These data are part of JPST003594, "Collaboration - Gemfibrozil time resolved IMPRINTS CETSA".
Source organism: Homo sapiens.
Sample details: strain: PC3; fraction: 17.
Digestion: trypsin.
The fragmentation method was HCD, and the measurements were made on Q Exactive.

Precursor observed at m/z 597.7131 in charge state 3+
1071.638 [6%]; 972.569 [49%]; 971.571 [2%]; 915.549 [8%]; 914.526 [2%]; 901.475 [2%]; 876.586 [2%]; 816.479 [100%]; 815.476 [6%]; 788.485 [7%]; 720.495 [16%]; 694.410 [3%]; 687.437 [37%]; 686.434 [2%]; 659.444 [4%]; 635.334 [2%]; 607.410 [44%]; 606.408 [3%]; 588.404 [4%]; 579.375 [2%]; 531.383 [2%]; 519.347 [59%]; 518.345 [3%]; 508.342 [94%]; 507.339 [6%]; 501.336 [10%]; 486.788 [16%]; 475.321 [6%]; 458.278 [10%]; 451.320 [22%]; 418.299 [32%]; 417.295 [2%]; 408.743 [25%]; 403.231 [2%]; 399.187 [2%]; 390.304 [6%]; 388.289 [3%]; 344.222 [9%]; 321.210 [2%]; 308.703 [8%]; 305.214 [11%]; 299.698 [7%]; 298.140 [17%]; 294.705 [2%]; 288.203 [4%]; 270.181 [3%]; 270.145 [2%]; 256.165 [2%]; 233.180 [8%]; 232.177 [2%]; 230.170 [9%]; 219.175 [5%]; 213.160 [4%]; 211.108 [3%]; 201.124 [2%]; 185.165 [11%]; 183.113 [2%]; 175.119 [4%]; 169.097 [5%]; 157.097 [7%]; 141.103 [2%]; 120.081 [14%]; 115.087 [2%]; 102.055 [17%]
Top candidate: [TMTpro]-ITPAEVGVLVGK[TMTpro]
Est. probability: 99%
Other possibilities: none found
Mods: a TMTpro tag on the N-terminus and a TMTpro tag on K12
Molecular formula: C70[13C]14H145N15[15N]4O22
Theoretical neutral mass: 1790.1163 Da
Precursor error: +0.7 ppm
Matched intensity: 76%
Backbone bonds with an ion: 10 of 11
Organism: Homo sapiens
Neutral mass: 1790.117 Da
Specificity: one end was not made by the enzyme
Order not shown by the fragments: P3-A4
Peaks accounted for: {"imm(E)": 102.055, "int(PA-CO)": 141.103, "int(VG)": 157.097, "int(PA)": 169.097, "int(VL-CO)": 185.165, "int(VL)": 213.160, "int(VGV)": 256.165, "int(TPA)": 270.145, "int(GVL)": 270.181, "int(PAE)": 298.140, "cleaved tag": 305.214, "a1": 390.304, "int(TPAE)": 399.187, "b1": 418.299, "y1": 451.320, "b2-H2O": 501.336, "y2": 508.342, "b2": 519.347, "a3": 588.404, "y3": 607.410, "a4": 659.444, "b4": 687.437, "y4": 720.495, "a5": 788.485, "b5": 816.479, "y6": 876.586, "b6": 915.549, "b7": 972.569, "b8": 1071.638}